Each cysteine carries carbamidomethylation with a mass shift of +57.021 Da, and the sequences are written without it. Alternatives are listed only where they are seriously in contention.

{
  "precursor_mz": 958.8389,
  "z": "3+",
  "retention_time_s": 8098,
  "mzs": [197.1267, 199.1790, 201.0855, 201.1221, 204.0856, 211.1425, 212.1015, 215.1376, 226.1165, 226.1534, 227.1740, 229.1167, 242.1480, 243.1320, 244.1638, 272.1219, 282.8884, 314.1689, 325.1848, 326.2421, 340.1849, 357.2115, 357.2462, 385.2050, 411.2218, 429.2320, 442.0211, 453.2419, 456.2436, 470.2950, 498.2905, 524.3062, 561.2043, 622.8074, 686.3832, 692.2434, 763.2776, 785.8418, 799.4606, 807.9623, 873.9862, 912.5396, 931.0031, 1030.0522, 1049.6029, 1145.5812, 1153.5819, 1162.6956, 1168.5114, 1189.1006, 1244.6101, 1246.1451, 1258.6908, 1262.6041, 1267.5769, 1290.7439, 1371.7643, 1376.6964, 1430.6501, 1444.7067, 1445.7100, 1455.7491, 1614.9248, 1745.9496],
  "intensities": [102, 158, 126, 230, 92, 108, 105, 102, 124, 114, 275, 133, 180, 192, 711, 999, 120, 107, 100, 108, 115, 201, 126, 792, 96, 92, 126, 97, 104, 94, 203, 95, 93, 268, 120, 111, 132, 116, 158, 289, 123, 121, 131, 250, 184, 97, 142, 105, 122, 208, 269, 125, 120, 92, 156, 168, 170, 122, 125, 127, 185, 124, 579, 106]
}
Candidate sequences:
- AAELIASCAQNMPQVQLHLLSNGALPK (very strong, 99%)
Elemental formula: C124H208N36O38S2
Calculated mass: 2873.4892 Da
Precursor mass error: +2.0 ppm
Bond coverage: 15 of 26
Protein: Hsp70-binding protein 1 (HSPBP1, A0A671VRU3)
Species: Sparus aurata
What each peak is: {"b3": 272.1219, "b4": 385.2050, "y2": 244.1638, "y15": 1614.9248, "y15^2+": 807.9623, "internal LI": 227.1740, "y19^2+": 1030.0522, "internal LS": 201.1221, "y22^2+": 1189.1006, "b5": 498.2905, "a4": 357.2115, "internal EL": 243.1320, "y10": 1049.6029, "internal QL": 242.1480, "y12": 1290.7439, "internal LI-28": 199.1790, "y8": 799.4606, "y21^2+": 1153.5819, "internal AE": 201.0855, "y3": 357.2462, "internal PQ": 226.1165, "y9": 912.5396, "y7": 686.3832, "y2-18": 226.1534, "internal LP": 211.1425, "internal AEL": 314.1689, "y16": 1745.9496, "y11": 1162.6956, "internal EL-28": 215.1376, "internal PQV": 325.1848, "internal PQVQ": 453.2419, "a5": 470.2950}

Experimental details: Source organism: Sparus aurata. Conditions of this sample: material: skin mucus; treatment: hypoxia. Peptides were generated by digestion with trypsin. Run on Q Exactive.